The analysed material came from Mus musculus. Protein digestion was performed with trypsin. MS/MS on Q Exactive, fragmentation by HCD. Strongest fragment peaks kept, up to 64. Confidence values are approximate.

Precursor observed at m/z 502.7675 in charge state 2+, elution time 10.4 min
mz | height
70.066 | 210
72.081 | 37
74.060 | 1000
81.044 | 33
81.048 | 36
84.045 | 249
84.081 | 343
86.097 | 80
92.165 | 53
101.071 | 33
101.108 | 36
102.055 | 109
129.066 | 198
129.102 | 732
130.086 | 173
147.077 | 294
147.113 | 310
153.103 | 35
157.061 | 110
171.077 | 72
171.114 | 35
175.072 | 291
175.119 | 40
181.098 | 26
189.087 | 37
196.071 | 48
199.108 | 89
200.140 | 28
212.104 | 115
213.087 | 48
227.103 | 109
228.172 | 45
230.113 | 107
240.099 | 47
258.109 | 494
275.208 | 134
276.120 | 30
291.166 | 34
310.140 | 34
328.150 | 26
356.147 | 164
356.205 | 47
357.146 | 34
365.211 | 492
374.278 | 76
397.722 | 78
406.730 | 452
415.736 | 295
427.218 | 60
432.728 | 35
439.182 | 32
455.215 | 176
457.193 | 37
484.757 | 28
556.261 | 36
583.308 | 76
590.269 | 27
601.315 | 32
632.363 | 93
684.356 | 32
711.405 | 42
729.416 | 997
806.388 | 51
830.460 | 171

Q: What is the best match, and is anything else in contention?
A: SSTPEEVKK, probability 99%

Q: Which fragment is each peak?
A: Imm-P at 70.07 | Imm-V at 72.08 | Imm-T at 74.06 | Imm-E-H2O at 84.05 | Imm-K-NH3 at 84.08 | Imm-K at 101.11 | Imm-E at 102.06 | y1-H2O at 129.10 | y1-NH3 at 130.09 | a2 at 147.08 | y1 at 147.11 | b2-H2O at 157.06 | int. ST-H2O at 171.08 | int. TP-CO at 171.11 | b2 at 175.07 | int. TP-H2O at 181.10 | int. ST at 189.09 | int. TP at 199.11 | int. PE at 227.10 | int. VK at 228.17 | b3-H2O at 258.11 | y2 at 275.21 | b3 at 276.12 | int. TPE-H2O at 310.14 | int. TPE at 328.15 | int. PEE at 356.15 | y6-H2O²⁺ at 356.21 | y6²⁺ at 365.21 | y3 at 374.28 | y7-H2O²⁺ at 406.73 | y7²⁺ at 415.74 | int. PEEV at 455.22 | int. TPEE at 457.19 | int. PEEVK at 583.31 | y5 at 632.36 | y6-H2O at 711.41 | y6 at 729.42 | y7 at 830.46

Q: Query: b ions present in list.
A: b2 and b3.

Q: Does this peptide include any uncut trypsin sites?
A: Total missed: 1 (after K8).

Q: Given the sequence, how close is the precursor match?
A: Since the calculated m/z is 502.7666, the error works out to +1.8 ppm.

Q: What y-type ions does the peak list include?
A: y1, y2, y3, y5, y6 and y7.